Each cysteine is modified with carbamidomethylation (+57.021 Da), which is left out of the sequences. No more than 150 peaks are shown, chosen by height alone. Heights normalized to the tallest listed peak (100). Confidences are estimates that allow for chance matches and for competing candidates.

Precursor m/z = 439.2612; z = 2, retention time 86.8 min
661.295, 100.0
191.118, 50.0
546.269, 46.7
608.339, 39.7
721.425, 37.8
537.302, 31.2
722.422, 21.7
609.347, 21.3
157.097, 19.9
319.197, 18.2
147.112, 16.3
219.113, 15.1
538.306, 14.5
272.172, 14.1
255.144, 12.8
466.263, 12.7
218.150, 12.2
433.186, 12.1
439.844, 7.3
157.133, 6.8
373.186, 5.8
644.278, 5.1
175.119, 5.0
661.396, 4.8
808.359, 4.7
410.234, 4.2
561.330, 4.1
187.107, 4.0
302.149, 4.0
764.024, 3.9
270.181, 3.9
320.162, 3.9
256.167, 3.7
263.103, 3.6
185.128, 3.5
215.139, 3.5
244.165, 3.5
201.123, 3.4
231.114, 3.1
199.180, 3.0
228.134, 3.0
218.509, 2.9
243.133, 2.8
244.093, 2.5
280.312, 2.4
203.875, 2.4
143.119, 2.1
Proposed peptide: GVLAAFTAK 99%
Modifications: none | Formula: C41H68N10O11 | Calculated mass: 876.5069 Da | Mass error: +1.1 ppm | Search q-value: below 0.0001 | Organism: Bdellovibrio bacteriovorus | Measured neutral mass: 876.508 Da | Residues whose order the peaks leave open: G1-V2
Marked peaks:
147.112: y1
218.150: y2
319.197: y3
466.263: y4
537.302: y5
608.339: y6
721.425: y7
157.097: b2
270.181: b3
201.123: y2-NH3
256.167: internal LAA
302.149: internal AFT-H2O
320.162: internal AFT
538.306: y5 iso1
609.347: y6 iso1
722.422: y7 iso1

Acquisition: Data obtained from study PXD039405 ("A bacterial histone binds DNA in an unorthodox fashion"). Sample details: organism: Bdellovibrio bacteriovorus; material: cells; extract: whole cell extract; method: Q Exactive, HCD, 120 min gradient. Enzyme: trypsin. Fragmentation type: HCD.